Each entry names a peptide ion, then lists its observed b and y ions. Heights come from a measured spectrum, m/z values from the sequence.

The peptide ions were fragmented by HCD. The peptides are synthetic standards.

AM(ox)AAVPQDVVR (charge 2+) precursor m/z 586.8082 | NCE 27
175.119/2 y1 | 219.080/27 b2 | 274.187/1 y2
290.117/25 b3 | 357.201/3 y6++ | 361.154/32 b4
373.256/3 y3 | 460.222/19 b5 | 551.290/2 y10++
713.394/100 y6 | 812.462/18 y7 | 883.500/13 y8
954.537/29 y9

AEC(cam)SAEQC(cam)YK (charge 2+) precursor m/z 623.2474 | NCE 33
147.113/18 y1 | 201.087/65 b2 | 310.176/18 y2
361.118/24 b3 | 399.676/2 y6++ | 443.192/2 y7++
448.150/9 b4 | 470.207/44 y3 | 519.187/2 b5
523.208/36 y8++ | 598.265/35 y4 | 648.229/2 b6
727.308/51 y5 | 798.345/72 y6 | 885.377/100 y7
1045.408/76 y8 | 1174.450/1 y9

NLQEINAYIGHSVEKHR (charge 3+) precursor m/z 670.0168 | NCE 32
175.119/34 y1 | 228.134/45 b2 | 312.178/11 y2
356.193/24 b3 | 440.273/11 y3 | 446.741/3 y7++
475.252/14 y8++ | 485.235/15 b4 | 531.794/17 y9++
569.315/13 y4 | 613.325/29 y10++ | 648.844/25 y11++
668.384/6 y5 | 705.865/71 y12++ | 755.416/23 y6
762.408/75 y13++ | 826.929/99 y14++ | 890.958/100 y15++
892.475/20 y7 | 949.496/49 y8 | 1062.580/20 y9
1225.644/11 y10

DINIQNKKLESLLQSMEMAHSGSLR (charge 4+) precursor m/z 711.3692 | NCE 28
175.119/100 y1 | 229.118/75 b2 | 328.677/25 y6++
343.161/75 b3 | 519.289/75 y5 | 603.274/75 y11++
656.347/75 y6 | 667.303/75 y12++ | 673.012/25 y18+++
723.845/100 y13++ | 727.385/50 y7 | 780.387/25 y14++
796.411/50 y21+++ | 823.903/50 y15++ | 834.105/50 y22+++
858.425/50 y8 | 872.120/75 y23+++ | 888.424/25 y16++
944.966/25 y17++

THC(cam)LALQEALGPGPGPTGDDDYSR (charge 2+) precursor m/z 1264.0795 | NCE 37
175.119/18 y1 | 239.114/100 b2 | 262.151/7 y2
399.145/98 b3 | 425.214/68 y3 | 512.229/36 b4
540.241/46 y4 | 583.266/64 b5 | 655.268/40 y5
696.350/33 b6 | 723.364/3 b14++ | 770.295/5 y6
824.408/14 b7 | 827.317/11 y7 | 852.379/2 y17++
928.364/2 y8 | 953.451/18 b8 | 1024.488/16 b9
1025.417/13 y9 | 1082.438/5 y10 | 1137.572/3 b10
1179.491/19 y11 | 1194.594/5 b11 | 1236.513/12 y12
1333.566/33 y13 | 1390.587/41 y14 | 1503.671/15 y15
1574.708/13 y16 | 1703.751/7 y17 | 1831.809/3 y18

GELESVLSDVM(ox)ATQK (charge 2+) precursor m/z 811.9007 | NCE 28
147.113/4 y1 | 187.071/21 b2 | 275.171/5 y2
300.155/30 b3 | 376.219/12 y3 | 429.198/13 b4
447.256/12 y4 | 516.230/9 b5 | 594.292/16 y5
615.298/14 b6 | 693.360/15 y6 | 718.869/1 y13++
728.383/5 b7 | 808.387/23 y7 | 815.415/2 b8
895.419/87 y8 | 930.441/2 b9 | 1008.503/100 y9
1107.571/21 y10 | 1194.604/40 y11 | 1323.646/10 y12

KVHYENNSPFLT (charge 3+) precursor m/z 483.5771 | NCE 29
120.066/100 y1 | 228.171/2 b2 | 233.150/17 y2
329.171/3 b5++ | 365.230/10 b3 | 386.193/3 b6++
443.214/11 b7++ | 477.271/4 y4 | 486.730/65 b8++
528.293/6 b4 | 535.257/68 b9++ | 608.791/41 b10++
657.336/7 b5 | 665.333/7 b11++ | 771.378/3 b6
885.421/6 b7 | 972.453/26 b8 | 1216.575/12 b10

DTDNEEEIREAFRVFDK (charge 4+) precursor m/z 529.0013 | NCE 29
147.113/13 y1 | 217.082/21 b2 | 332.109/1 b3
389.880/2 y9+++ | 427.575/6 y10+++ | 441.745/2 y7++
470.589/4 y11+++ | 508.277/2 y4 | 513.604/12 y12+++
556.618/12 y13+++ | 584.317/2 y9++ | 594.632/33 y14+++
632.974/100 y15+++ | 640.859/3 y10++ | 656.297/1 b16+++
666.657/3 y16+++ | 705.380/3 y11++ | 769.902/8 y12++
834.423/7 y13++

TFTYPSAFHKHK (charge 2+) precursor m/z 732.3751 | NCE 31
147.113/4 y1 | 249.123/44 b2 | 284.172/13 y2
350.171/37 b3 | 412.267/6 y3 | 427.735/1 y7++
476.262/32 y8++ | 513.234/2 b4 | 549.326/8 y4
557.793/12 y9++ | 608.317/9 y10++ | 659.322/1 b11++
681.851/4 y11++ | 696.394/6 y5 | 767.431/5 y6
854.463/9 y7 | 951.516/100 y8 | 1052.484/2 b9
1114.579/15 y9 | 1180.579/4 b10 | 1215.627/20 y10

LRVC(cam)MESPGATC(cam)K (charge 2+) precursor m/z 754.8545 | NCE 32
147.113/37 y1 | 270.192/13 b2 | 307.143/100 y2
369.261/5 b3 | 408.191/50 y3 | 479.228/10 y4
515.744/10 b9++ | 529.292/6 b4 | 536.250/9 y5
551.263/10 b10++ | 601.786/9 b11++ | 633.302/54 y6
660.332/9 b5 | 698.312/3 y12++ | 720.334/19 y7
789.375/45 b6 | 876.407/87 b7 | 1030.481/36 b9
1101.518/54 b10 | 1202.566/47 b11 | 1239.517/9 y11
1362.596/14 b12

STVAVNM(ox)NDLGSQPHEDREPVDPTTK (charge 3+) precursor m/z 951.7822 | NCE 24
189.087/7 b2 | 288.155/18 b3 | 359.193/43 b4
446.261/75 y4 | 458.261/14 b5 | 760.871/36 y13++
868.416/7 y15++ | 896.927/25 y16++ | 953.469/18 y17++
1010.982/14 y18++ | 1061.493/4 b10 | 1068.004/21 y19++
1141.521/25 y20++ | 1198.543/100 y21++ | 1204.543/57 b22++
1205.547/7 b12 | 1248.077/39 y22++ | 1283.596/29 y23++
1333.130/4 y24++

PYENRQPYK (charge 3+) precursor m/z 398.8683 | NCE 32
147.113/50 y1 | 261.123/24 b2 | 310.176/16 y2
330.659/14 b5++ | 390.166/6 b3 | 394.688/81 b6++
403.219/23 y6++ | 407.229/27 y3 | 443.214/9 b7++
467.741/33 y7++ | 504.209/2 b4 | 549.272/100 y8++
660.310/14 b5 | 788.369/45 b6 | 805.432/30 y6
934.474/16 y7

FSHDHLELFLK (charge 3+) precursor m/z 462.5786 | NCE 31
147.113/100 y1 | 235.108/24 b2 | 260.197/56 y2
312.630/21 b5++ | 369.172/17 b6++ | 381.742/8 y6++
407.265/30 y3 | 433.693/63 b7++ | 450.271/5 y7++
487.194/14 b4 | 490.235/62 b8++ | 507.785/23 y8++
520.349/41 y4 | 563.769/9 b9++ | 576.314/56 y9++
619.830/86 y10++ | 624.253/44 b5 | 649.392/52 y5
737.337/12 b6 | 762.476/23 y6 | 866.379/32 b7
899.535/27 y7 | 979.463/61 b8 | 1014.562/27 y8
1126.532/9 b9